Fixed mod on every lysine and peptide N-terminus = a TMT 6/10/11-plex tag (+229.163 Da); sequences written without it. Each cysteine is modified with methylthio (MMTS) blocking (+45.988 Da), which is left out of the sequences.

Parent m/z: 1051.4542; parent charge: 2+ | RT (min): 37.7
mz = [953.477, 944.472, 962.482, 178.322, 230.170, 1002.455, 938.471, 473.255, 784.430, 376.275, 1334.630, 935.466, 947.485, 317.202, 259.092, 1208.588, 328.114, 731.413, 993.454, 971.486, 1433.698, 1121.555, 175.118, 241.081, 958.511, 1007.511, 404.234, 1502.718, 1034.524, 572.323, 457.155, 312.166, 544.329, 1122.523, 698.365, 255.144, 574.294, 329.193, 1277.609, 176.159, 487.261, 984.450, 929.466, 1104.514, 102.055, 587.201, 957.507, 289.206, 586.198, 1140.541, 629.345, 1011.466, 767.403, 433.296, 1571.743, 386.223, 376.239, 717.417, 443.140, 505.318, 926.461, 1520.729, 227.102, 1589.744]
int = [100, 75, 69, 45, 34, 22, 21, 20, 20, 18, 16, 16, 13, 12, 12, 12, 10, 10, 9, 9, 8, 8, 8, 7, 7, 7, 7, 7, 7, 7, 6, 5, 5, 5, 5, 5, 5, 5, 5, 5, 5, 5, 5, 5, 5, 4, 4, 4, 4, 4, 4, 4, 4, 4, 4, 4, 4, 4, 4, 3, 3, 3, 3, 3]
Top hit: SSS(ph)VGS(ph)SSSYPISSAGPR (75%); or SS(ph)SVGS(ph)SSSYPISSAGPR (15%)
The fragments leave the site open.
Source protein: Plectin (Plec, Q9QXS1)
Residues: 4391-4408
Species: Mus musculus
Observed mass: 2100.894 Da
Annotation, taking the likeliest candidate: 175.118 is y(1)+ | 230.170 is tag ion | 255.144 is y(2)-NH3+ | 289.206 is a(1)+ | 312.166 is y(3)-NH3+ | 317.202 is b(1)+ | 329.193 is y(3)+ | 376.239 is a(2)+ | 386.223 is b(2)-H2O+ | 404.234 is b(2)+ | 473.255 is b(3)-H3PO4+ | 487.261 is y(5)+ | 572.323 is b(4)-H3PO4+ | 574.294 is y(6)+ | 629.345 is b(5)-H3PO4+ | 767.403 is y(8)-NH3+ | 784.430 is y(8)+ | 947.485 is y(9)+ | 1034.524 is y(10)+ | 1121.555 is y(11)+ | 1208.588 is y(12)+ | 1277.609 is y(13)-H3PO4+ | 1334.630 is y(14)-H3PO4+ | 1433.698 is y(15)-H3PO4+

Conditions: In terms of species, the sample is from Mus musculus. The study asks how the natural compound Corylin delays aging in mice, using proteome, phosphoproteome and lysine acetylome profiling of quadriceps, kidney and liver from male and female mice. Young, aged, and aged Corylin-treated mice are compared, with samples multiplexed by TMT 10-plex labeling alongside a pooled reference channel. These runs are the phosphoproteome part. The peptides come from proteins digested with trypsin. MS used: Orbitrap Fusion Lumos.